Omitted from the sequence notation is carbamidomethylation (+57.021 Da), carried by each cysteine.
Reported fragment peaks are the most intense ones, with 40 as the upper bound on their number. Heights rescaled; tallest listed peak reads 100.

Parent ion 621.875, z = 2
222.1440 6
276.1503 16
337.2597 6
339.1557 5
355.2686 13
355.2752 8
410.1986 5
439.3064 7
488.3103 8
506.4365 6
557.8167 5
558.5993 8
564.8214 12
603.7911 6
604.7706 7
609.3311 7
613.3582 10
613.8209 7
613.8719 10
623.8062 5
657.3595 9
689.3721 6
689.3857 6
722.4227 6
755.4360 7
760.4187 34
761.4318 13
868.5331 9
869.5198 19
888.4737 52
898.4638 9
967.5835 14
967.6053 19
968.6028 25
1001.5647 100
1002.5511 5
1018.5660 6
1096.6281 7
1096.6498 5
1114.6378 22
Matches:
1. KIIQANSLVEK (0.99)
Molecular formula: C55H99N15O17
Theoretical neutral mass: 1241.7343 Da
Bond coverage: 9 of 10
Organism: Candidatus Lokiarchaeum
Measured neutral mass: 1241.735 Da
Annotated peaks:
- 276.1503: y(2)
- 337.2597: b(3)-18
- 355.2686: b(3)
- 488.3103: y(4)
- 557.8167: y(10)^2
- 613.3582: precursor-17^2
- 689.3857: y(6)
- 755.4360: b(7)
- 760.4187: y(7)
- 868.5331: b(8)
- 888.4737: y(8)
- 967.5835: b(9)
- 1001.5647: y(9)
- 1096.6281: b(10)
- 1114.6378: y(10)

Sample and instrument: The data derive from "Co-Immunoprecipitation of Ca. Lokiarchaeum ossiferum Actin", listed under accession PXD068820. The origin of the sample is Candidatus Lokiarchaeum ossiferum. The study asks which proteins interact with the archaeal actin homologue (Lokiactin) in the Asgard archaeon Candidatus Lokiarchaeum ossiferum, as part of work on actin-dependent protrusion dynamics and crawling motility. Formaldehyde-crosslinked enrichment cultures were lysed, and Lokiactin complexes were immunoprecipitated with an anti-Lokiactin antibody, with IgG beads as the negative control, in replicate pull-downs. Sample conditions: material: formaldehyde-crosslinked cell lysate; treatment: anti-Lokiactin antibody pull-down; extract: immunoprecipitation, on-bead digest. Digestion of the proteins employed trypsin. MS instrument: timsTOF HT.